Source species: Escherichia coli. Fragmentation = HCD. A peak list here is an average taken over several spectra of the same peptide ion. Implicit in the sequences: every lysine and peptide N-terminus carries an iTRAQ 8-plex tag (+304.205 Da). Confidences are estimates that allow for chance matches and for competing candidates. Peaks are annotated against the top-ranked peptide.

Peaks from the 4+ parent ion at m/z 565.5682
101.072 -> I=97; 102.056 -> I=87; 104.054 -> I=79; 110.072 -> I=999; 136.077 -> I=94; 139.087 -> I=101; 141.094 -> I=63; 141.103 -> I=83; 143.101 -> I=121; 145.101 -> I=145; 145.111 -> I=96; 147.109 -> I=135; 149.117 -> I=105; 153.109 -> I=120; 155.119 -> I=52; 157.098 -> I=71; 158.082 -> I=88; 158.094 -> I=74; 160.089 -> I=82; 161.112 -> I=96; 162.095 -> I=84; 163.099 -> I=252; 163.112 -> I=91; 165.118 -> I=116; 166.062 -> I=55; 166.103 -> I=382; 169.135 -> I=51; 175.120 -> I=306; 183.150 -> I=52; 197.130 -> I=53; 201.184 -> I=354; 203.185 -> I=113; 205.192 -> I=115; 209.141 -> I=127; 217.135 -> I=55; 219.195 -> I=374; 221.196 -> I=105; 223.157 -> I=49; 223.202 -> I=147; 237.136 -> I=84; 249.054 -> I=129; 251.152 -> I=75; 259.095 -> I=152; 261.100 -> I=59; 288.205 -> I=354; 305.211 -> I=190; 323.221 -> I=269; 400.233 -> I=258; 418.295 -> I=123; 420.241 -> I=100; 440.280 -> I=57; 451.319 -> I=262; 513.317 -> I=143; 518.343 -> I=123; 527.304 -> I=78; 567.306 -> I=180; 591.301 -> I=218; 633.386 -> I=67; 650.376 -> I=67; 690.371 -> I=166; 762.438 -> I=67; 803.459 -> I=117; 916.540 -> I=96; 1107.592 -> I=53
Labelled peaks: 175.12: y1+, 400.23: y4+, 513.32: y5+, 650.38: y6+, 1107.59: y11+, 420.24: b1+, 591.30: b3+, 690.37: b4+, 803.46: b5+, 916.54: b6+, 527.30: b7++, 158.09: y1-NH3+, 110.07: immonium H, 305.21: whole tag
Proposed peptides: {"DGNVIIHVAN(deam)GITHIGPAR": "99%"}
Calculated mass: 2258.2438 Da; Explained intensity: 31%; Bonds covered: 11 of 18; Protein: 2-dehydropantoate 2-reductase (panE, P0A9J4); Location: 125-143